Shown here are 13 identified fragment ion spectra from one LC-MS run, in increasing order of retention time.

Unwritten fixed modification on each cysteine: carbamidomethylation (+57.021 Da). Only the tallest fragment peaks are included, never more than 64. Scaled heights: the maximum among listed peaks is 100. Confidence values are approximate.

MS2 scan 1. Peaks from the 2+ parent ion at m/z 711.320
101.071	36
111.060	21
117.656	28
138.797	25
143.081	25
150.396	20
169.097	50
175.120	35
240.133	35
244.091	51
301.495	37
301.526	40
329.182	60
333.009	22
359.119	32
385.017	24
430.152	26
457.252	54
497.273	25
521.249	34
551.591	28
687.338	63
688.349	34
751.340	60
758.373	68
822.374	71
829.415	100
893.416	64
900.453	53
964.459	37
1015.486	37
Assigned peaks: 175.120 is y1+ +R | 521.249 is y5+ | 751.340 is y7+ +TE | 822.374 is y8+ +A | 893.416 is y9+ +A | 964.459 is y10+ +A | 457.252 is y5-CH4SO+ | 687.338 is y7-CH4SO+ | 829.415 is y9-CH4SO+ | 900.453 is y10-CH4SO+ | 1015.486 is y11-CH4SO+ | 359.119 is int(DQD) | 101.071 is immonium Q
Proposed peptide: VDQDAAATEAAGM[Oxidation]R
Est. probability: 90%

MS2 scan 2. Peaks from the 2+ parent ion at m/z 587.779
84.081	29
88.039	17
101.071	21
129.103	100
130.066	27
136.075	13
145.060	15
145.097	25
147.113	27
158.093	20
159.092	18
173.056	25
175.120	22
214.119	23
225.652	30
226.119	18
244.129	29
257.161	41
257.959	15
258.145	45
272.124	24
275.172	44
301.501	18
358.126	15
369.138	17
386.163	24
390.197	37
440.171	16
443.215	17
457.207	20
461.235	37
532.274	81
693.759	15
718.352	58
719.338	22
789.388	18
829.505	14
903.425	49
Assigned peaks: 147.113 is y1+ +K | 275.172 is y2+ +Q | 390.197 is y3+ +D | 461.235 is y4+ +A | 532.274 is y5+ +A | 718.352 is y6+ +W | 789.388 is y7+ +A | 903.425 is y8+ +N | 173.056 is b2+ +DG | 272.124 is b3+ +V | 386.163 is b4+ +N | 457.207 is b5+ +A | 129.103 is y1-H2O+ | 257.161 is y2-H2O+ | 258.145 is y2-NH3+ | 443.215 is y8-H2O++ | 369.138 is b4-NH3+ | 440.171 is b5-NH3+ | 88.039 is a1+ | 145.060 is a2+ | 244.129 is a3+ | 214.119 is int(VN) | 84.081 is immonium K-NH3 | 101.071 is immonium Q | 159.092 is immonium W
Proposed peptide: DGVNAWAADQK
Est. probability: 99%

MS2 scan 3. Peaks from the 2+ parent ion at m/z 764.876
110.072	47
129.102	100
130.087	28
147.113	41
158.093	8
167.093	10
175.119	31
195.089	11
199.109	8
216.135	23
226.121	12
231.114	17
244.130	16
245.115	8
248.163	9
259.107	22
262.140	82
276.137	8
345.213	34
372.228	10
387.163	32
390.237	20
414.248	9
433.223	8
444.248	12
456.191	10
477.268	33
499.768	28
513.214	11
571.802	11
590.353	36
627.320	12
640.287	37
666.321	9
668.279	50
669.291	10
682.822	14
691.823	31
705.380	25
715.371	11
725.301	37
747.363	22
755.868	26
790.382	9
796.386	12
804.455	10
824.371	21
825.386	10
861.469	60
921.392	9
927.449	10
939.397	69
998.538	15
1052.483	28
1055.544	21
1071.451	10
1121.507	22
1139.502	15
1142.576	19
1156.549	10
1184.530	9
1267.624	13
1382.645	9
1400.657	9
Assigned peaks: 147.113 is y1+ +K | 262.140 is y2+ +D | 390.237 is y3+ +K | 477.268 is y4+ +S | 590.353 is y5+ +L | 705.380 is y6+ +D | 804.455 is y7+ +V | 861.469 is y8+ +G | 998.538 is y9+ +H | 499.768 is y9++ | 1055.544 is y10+ +G | 1142.576 is y11+ +S | 571.802 is y11++ | 259.107 is b2+ +[Gln->pyro-Glu]-QF | 387.163 is b3+ +Q | 668.279 is b6+ +SGH | 725.301 is b7+ +G | 824.371 is b8+ +V | 939.397 is b9+ +D | 1052.483 is b10+ +L | 1139.502 is b11+ +S | 1267.624 is b12+ +K | 1382.645 is b13+ +D | 691.823 is b13++ | 129.102 is y1-H2O+ | 130.087 is y1-NH3+ | 244.130 is y2-H2O+ | 245.115 is y2-NH3+ | 372.228 is y3-H2O+ | 627.320 is y12-NH3++ | 456.191 is b4-H2O+ | 513.214 is b5-H2O+ | 921.392 is b9-H2O+ | 1121.507 is b11-H2O+ | 682.822 is b13-H2O++ | 231.114 is a2+ | 640.287 is a6+ | 755.868 is prec-H2O++ | 167.093 is int(GH-CO) | 195.089 is int(GH) | 216.135 is int(SK) | 276.137 is int(FQ) | 444.248 is int(DLSK) | 110.072 is immonium H
Proposed peptide: [Gln->pyro-Glu]-QFQSGHGVDLSKDK
Est. probability: 99%

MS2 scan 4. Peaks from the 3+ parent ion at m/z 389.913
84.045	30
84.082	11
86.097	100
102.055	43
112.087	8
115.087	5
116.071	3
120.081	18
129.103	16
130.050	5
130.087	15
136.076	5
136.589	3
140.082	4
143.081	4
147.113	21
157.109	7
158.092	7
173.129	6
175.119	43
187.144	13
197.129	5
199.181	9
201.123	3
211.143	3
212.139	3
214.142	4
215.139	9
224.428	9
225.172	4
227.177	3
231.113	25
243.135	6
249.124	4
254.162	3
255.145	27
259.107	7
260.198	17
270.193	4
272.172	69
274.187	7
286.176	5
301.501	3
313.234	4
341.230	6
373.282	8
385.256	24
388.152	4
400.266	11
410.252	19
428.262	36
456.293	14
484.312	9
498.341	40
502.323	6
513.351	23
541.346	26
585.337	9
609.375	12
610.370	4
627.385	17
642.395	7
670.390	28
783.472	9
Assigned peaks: 175.119 is y1+ +R | 272.172 is y2+ +P | 136.589 is y2++ | 385.256 is y3+ +I | 498.341 is y4+ +L | 627.385 is y5+ +E | 270.193 is b2+ +RI | 341.230 is b3+ +A | 428.262 is b4+ +S | 541.346 is b5+ +L | 670.390 is b6+ +E | 783.472 is b7+ +L | 157.109 is y1-H2O+ | 158.092 is y1-NH3+ | 254.162 is y2-H2O+ | 255.145 is y2-NH3+ | 609.375 is y5-H2O+ | 410.252 is b4-H2O+ | 313.234 is a3+ | 400.266 is a4+ | 513.351 is a5+ | 642.395 is a6+ | 173.129 is int(SL-CO) | 199.181 is int(LI-CO) | 201.123 is int(SL) | 211.143 is int(IP) | 215.139 is int(LE-CO) | 227.177 is int(LI) | 243.135 is int(LE) | 84.045 is immonium E-H2O | 86.097 is immonium L/I | 102.055 is immonium E | 112.087 is immonium R-NH3
Proposed peptide: RIASLELIPR
Est. probability: 99%

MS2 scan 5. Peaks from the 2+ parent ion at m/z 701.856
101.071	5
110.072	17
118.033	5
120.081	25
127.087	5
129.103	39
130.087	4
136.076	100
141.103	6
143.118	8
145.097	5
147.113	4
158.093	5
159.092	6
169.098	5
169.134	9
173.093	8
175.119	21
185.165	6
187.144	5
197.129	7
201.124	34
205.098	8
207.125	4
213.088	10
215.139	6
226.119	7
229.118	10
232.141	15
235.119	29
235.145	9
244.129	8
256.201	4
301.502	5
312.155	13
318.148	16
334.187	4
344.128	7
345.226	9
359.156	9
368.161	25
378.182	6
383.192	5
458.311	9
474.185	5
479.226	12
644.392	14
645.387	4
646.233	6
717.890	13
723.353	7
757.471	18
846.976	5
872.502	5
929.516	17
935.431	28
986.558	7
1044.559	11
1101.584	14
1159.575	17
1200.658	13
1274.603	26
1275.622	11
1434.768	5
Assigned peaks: 175.119 is y1+ +R | 232.141 is y2+ +G | 345.226 is y3+ +L | 458.311 is y4+ +L | 644.392 is y5+ +W | 757.471 is y6+ +I | 872.502 is y7+ +D | 929.516 is y8+ +G | 1044.559 is y9+ +D | 1159.575 is y10+ +D | 1274.603 is y11+ +D | 244.129 is b2+ +KD | 359.156 is b3+ +D | 474.185 is b4+ +D | 646.233 is b6+ +GD | 158.093 is y1-NH3+ | 226.119 is b2-H2O+ | 159.092 is immonium W
Proposed peptide: KDDDGDIWLLGR
Est. probability: 99%

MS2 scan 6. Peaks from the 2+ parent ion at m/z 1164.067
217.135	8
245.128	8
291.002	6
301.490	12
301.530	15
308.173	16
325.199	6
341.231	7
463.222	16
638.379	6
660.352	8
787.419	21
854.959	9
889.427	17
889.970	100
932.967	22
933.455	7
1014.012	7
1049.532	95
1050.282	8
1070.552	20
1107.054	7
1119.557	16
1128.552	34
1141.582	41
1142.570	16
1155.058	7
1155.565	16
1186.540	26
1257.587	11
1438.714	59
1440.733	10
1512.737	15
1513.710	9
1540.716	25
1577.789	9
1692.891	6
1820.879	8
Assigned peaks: 463.222 is y4+ | 787.419 is y7+ +PAR | 1070.552 is y9+ +PW | 1141.582 is y10+ +A | 1438.714 is y13+ +PAE | 889.970 is y16++ +ALR | 1049.532 is y19++ +GFD | 1107.054 is y20++ +D | 889.427 is b9+ | 1186.540 is b12+ +PAE | 1257.587 is b13+ +A | 1540.716 is b15+ +PW | 932.967 is b18++ +PAR | 1119.557 is b21++ +PFE | 1577.789 is y14-NH3+ | 1512.737 is a15+ | 1155.058 is prec-H2O++ | 1155.565 is prec-NH3++ | 217.135 is int(PF-CO) | 245.128 is int(PF) | 325.199 is int(RPA) | 341.231 is int(ALR)
Proposed peptide: GGDGFDALRPAEAPWPARPFEA
Est. probability: 90%

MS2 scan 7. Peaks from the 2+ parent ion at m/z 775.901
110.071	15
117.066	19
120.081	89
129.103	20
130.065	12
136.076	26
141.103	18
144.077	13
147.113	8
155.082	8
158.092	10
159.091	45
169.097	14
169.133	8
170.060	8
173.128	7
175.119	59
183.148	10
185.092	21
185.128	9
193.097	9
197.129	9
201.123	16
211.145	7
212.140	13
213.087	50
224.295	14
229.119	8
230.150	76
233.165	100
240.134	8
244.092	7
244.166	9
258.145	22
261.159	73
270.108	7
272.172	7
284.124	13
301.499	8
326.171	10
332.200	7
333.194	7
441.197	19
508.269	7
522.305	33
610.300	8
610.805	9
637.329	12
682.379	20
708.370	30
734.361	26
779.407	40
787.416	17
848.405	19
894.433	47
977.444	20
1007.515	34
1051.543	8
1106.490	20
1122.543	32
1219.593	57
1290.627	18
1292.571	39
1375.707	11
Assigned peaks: 175.119 is y1+ +R | 522.305 is y4+ +TFV | 637.329 is y5+ +D | 708.370 is y6+ +A | 779.407 is y7+ +A | 894.433 is y8+ +D | 1007.515 is y9+ +L | 1122.543 is y10+ +D | 1219.593 is y11+ +P | 610.300 is y11++ | 1290.627 is y12+ +A | 261.159 is b2+ +FL | 332.200 is b3+ +A | 158.092 is y1-NH3+ | 233.165 is a2+ | 141.103 is int(AP-CO) | 169.097 is int(AP) | 185.092 is int(PD-CO) | 185.128 is int(LA) | 201.123 is int(DL-CO) | 213.087 is int(PD) | 229.119 is int(DL) | 284.124 is int(APD) | 326.171 is int(PDL) | 441.197 is int(PDLD) | 120.081 is immonium F | 610.805 is y11++ isotope
Proposed peptide: FLAPDLDAADTFVR
Est. probability: 99%

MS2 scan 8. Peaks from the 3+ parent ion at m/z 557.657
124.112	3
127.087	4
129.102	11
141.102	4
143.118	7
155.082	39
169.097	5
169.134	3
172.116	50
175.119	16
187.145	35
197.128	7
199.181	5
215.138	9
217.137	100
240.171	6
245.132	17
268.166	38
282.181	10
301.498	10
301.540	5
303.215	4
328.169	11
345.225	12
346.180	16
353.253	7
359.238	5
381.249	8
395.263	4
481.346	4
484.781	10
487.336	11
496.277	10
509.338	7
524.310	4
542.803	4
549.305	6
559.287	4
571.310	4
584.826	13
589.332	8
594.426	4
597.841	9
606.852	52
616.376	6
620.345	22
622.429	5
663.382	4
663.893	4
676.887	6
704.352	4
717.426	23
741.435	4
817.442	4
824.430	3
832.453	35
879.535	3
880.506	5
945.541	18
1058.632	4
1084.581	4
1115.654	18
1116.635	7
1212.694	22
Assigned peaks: 303.215 is y2+ +RK | 487.336 is y4+ +AI | 616.376 is y5+ +E | 717.426 is y6+ +T | 832.453 is y7+ +D | 945.541 is y8+ +L | 1058.632 is y9+ +L | 1115.654 is y10+ +G | 1212.694 is y11+ +P | 606.852 is y11++ | 245.132 is b2+ +MI | 346.180 is b3+ +T | 129.102 is y1-H2O+ | 597.841 is y11-H2O++ | 328.169 is b3-H2O+ | 217.137 is a2+ | 127.087 is int(PG-CO) | 155.082 is int(PG) | 187.145 is int(IT-CO) | 197.128 is int(IT-H2O) | 215.138 is int(IT) | 268.166 is int(LPG) | 381.249 is int(LPGL) | 496.277 is int(PGLLD)
Proposed peptide: MITLPGLLDTEAIRK
Est. probability: 99%

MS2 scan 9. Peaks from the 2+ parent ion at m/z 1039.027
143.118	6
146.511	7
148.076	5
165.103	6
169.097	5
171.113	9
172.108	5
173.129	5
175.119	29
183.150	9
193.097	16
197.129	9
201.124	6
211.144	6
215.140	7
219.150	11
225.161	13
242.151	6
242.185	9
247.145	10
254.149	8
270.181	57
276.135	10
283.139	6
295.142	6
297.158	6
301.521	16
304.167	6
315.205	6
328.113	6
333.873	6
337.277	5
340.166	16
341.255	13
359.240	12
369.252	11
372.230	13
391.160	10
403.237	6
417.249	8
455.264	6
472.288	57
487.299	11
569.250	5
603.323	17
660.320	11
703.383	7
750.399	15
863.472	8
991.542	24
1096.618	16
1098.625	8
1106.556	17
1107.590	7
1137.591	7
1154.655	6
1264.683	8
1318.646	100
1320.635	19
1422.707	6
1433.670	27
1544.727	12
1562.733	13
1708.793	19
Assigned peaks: 175.119 is y1+ +R | 472.288 is y4+ +PTV | 603.323 is y5+ +M | 750.399 is y6+ +F | 863.472 is y7+ +L | 991.542 is y8+ +Q | 1106.556 is y9+ +D | 1318.646 is y11+ +PD | 1433.670 is y12+ +D | 1708.793 is y14+ +FQ | 270.181 is b3+ +VGI | 369.252 is b4+ +V | 455.264 is y4-NH3+ | 1544.727 is y13-NH3+ | 242.185 is a3+ | 341.255 is a4+ | 143.118 is int(GI-CO) | 171.113 is int(GI) | 173.129 is int(TV-CO) | 201.124 is int(TV) | 219.150 is int(VF-CO) | 242.151 is int(QL) | 247.145 is int(VF) | 276.135 is int(FQ) | 328.113 is int(DPD) | 391.160 is int(FQD) | 417.249 is int(GIVF)
Proposed peptide: VGIVFQDPDDQLFMPTVR
Est. probability: 99%

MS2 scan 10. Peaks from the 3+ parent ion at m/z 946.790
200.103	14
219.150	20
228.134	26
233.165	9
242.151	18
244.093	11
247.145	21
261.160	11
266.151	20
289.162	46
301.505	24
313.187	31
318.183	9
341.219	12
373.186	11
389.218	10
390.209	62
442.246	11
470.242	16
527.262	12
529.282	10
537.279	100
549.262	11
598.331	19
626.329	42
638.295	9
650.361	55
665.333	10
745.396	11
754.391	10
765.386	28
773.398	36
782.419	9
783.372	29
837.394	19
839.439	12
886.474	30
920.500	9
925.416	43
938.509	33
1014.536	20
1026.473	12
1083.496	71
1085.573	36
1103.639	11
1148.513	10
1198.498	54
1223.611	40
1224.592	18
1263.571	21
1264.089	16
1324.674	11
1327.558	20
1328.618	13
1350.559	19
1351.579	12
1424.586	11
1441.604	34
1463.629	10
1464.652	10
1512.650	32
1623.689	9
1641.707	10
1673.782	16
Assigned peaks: 289.162 is y3+ +GGR | 390.209 is y4+ +T | 537.279 is y5+ +F | 650.361 is y6+ +I | 765.386 is y7+ +D | 925.416 is y8+ +C | 1026.473 is y9+ +T | 1083.496 is y10+ +G | 1198.498 is y11+ +D | 1327.558 is y12+ +E | 1441.604 is y13+ +N | 1512.650 is y14+ +A | 1263.571 is y24++ | 313.187 is b3+ +LAQ | 782.419 is b8+ | 839.439 is b9+ +G | 938.509 is b10+ +V | 1085.573 is b11+ +F | 373.186 is y4-NH3+ | 1424.586 is y13-NH3+ | 1623.689 is y15-NH3+ | 920.500 is b10-H2O+ | 200.103 is int(AQ) | 219.150 is int(VF-CO) | 233.165 is int(FL-CO) | 242.151 is int(LQ) | 244.093 is int(NE) | 247.145 is int(VF) | 261.160 is int(FL) | 266.151 is int(PPA) | 389.218 is int(FLQ) | 470.242 is int(PPAGF) | 527.262 is int(PPAGFG)
Proposed peptide: LAQPPAGFGVFLQANEDGTCDIFTGGR
Est. probability: 99%

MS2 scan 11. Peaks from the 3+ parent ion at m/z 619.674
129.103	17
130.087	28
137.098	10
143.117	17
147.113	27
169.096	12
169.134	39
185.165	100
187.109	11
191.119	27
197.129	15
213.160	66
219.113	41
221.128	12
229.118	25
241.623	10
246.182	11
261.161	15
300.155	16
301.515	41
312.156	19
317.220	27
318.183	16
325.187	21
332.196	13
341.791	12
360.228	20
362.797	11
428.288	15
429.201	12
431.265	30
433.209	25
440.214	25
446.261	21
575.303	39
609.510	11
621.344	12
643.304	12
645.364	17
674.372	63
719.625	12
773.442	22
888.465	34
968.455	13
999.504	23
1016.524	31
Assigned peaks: 147.113 is y1+ +K | 246.182 is y2+ +V | 317.220 is y3+ +A | 446.261 is y4+ +E | 575.303 is y5+ +E | 674.372 is y6+ +V | 773.442 is y7+ +V | 888.465 is y8+ +D | 1016.524 is y9+ +Q | 213.160 is b2+ +VL | 360.228 is b3+ +F | 431.265 is b4+ +A | 645.364 is b6+ +VD | 129.103 is y1-H2O+ | 130.087 is y1-NH3+ | 999.504 is y9-NH3+ | 185.165 is a2+ | 169.134 is int(PV-CO) | 191.119 is int(FA-CO) | 197.129 is int(PV) | 219.113 is int(FA) | 229.118 is int(VE) | 261.161 is int(LF) | 300.155 is int(EAV) | 312.156 is int(VDP) | 318.183 is int(FAV) | 325.187 is int(PVQ) | 332.196 is int(LFA) | 429.201 is int(VEEA) | 433.209 is int(FAVD) | 440.214 is int(DPVQ)
Proposed peptide: VLFAVDPVQDVVEEAVK
Est. probability: 99%

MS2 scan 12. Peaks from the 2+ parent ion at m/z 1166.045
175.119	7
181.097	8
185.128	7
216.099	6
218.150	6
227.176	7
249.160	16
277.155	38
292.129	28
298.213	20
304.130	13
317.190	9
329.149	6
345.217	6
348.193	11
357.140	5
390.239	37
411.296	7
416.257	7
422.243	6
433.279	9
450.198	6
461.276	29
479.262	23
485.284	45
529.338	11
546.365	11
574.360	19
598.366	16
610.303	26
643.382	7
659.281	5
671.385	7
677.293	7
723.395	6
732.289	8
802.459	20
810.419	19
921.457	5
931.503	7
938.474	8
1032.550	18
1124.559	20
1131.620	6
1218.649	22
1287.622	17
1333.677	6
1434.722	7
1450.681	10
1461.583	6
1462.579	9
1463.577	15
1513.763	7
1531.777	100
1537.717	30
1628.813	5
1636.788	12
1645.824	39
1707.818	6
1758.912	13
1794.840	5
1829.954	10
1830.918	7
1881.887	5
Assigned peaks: 218.150 is y2+ +AK | 422.243 is y4+ +GF | 479.262 is y5+ +G | 610.303 is y6+ +M | 810.419 is y8+ +SI | 938.474 is y9+ +Q | 1124.559 is y10+ +W | 1287.622 is y11+ +Y | 1450.681 is y12+ +Y | 1537.717 is y13+ +S | 1636.788 is y14+ +V | 1707.818 is y15+ +A | 1794.840 is y16+ +S | 1881.887 is y17+ +S | 450.198 is b4+ | 348.193 is y3-NH3+ | 921.457 is y9-NH3+ | 304.130 is b3-H2O+ | 677.293 is b7-H2O+
Proposed peptide: GTYQSSAVSYYWQSIMGGFAK
Est. probability: 99%
Likely also present: LYLLALNPTDSVTEGFLPAAAR/2 at m/z 1166.63, with 175.119 is y1+ | 277.155 is b2+ | 390.239 is b3+ | 485.284 is y5+ | 574.360 is b5+ | 598.366 is y6+ | 802.459 is y8+ | 931.503 is y9+ | 1032.550 is y10+ | 1131.620 is y11+ | 1218.649 is y12+ | 1333.677 is y13+ | 1434.722 is y14+ | 1531.777 is y15+ | 1645.824 is y16+ | 1758.912 is y17+ | 1829.954 is y18+

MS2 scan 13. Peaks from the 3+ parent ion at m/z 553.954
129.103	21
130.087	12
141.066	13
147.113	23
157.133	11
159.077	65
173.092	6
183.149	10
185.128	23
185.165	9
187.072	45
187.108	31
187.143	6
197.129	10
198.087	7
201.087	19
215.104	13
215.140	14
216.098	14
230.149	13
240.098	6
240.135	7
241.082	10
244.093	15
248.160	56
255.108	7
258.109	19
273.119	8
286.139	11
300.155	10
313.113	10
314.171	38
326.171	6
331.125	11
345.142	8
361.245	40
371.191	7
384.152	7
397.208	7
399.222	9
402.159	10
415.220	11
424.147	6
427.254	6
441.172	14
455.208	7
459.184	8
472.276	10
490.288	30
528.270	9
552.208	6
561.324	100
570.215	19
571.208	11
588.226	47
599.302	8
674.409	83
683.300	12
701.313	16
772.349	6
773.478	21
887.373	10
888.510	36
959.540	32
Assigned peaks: 147.113 is y1+ +K | 248.160 is y2+ +T | 361.245 is y3+ +L | 490.288 is y4+ +E | 561.324 is y5+ +A | 674.409 is y6+ +L | 773.478 is y7+ +V | 888.510 is y8+ +D | 959.540 is y9+ +A | 187.072 is b2+ +DA | 244.093 is b3+ +G | 331.125 is b4+ +S | 459.184 is b5+ +Q | 588.226 is b6+ +E | 701.313 is b7+ +I | 772.349 is b8+ +A | 887.373 is b9+ +D | 129.103 is y1-H2O+ | 130.087 is y1-NH3+ | 230.149 is y2-H2O+ | 472.276 is y4-H2O+ | 313.113 is b4-H2O+ | 441.172 is b5-H2O+ | 570.215 is b6-H2O+ | 683.300 is b7-H2O+ | 159.077 is a2+ | 216.098 is a3+ | 157.133 is int(IA-CO) | 173.092 is int(AE-CO) | 185.128 is int(IA) | 187.108 is int(DV-CO) | 187.143 is int(LT-CO) | 197.129 is int(LT-H2O) | 201.087 is int(AE) | 215.104 is int(DV) | 215.140 is int(LT) | 240.098 is int(QE-H2O) | 255.108 is int(GSQ-H2O) | 258.109 is int(QE) | 273.119 is int(GSQ) | 286.139 is int(ADV) | 300.155 is int(IAD) | 314.171 is int(EIA) | 345.142 is int(SQE) | 371.191 is int(QEI) | 399.222 is int(IADV) | 402.159 is int(GSQE) | 415.220 is int(AELT) | 427.254 is int(LAEL)
Proposed peptide: DAGSQEIADVLAELTK
Est. probability: 99%

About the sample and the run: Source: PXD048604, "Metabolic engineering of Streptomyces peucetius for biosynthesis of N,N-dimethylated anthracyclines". The sample material stems from Streptomyces peucetius subsp. caesius. For digestion, trypsin was used. For these measurements the instrument was Q Exactive HF and fragmentation was done by HCD.